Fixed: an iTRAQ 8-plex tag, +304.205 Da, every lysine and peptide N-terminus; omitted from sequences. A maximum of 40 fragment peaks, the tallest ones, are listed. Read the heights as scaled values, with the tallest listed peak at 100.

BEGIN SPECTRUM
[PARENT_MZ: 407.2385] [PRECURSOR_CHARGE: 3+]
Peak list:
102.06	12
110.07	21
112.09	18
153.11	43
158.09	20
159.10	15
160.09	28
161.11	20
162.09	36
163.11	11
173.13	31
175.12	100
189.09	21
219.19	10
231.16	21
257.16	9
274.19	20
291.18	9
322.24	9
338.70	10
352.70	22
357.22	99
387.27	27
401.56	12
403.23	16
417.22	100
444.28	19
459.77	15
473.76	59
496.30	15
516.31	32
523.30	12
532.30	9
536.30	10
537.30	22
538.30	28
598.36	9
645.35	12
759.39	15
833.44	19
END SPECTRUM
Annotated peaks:
102.06  immonium E
112.09  immonium R-NH3
158.09  y1-NH3
175.12  y1
231.16  b1++
257.16  y2-NH3
274.19  y2
352.70  b3++
387.27  y3
401.56  precursor-NH3+++
417.22  b4++
473.76  b5++
516.31  y4
523.30  b6++
645.35  y5
759.39  y6
833.44  b4
Candidate: RNEELVR [0.99]
Formula: C44[13C]7H90N17[15N]O16
Error: -4.1 ppm
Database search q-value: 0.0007
Protein: Methyltransferase domain-containing protein (PHATRDRAFT_56585, B7GA15)
Protein positions: 206-212
Residues whose order the peaks leave open: none

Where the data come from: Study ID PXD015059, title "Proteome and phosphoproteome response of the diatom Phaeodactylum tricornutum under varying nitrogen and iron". The sample was prepared from Phaeodactylum tricornutum. Sample conditions: material: cells. The sample was digested using trypsin. MS instrument: LTQ Orbitrap Velos.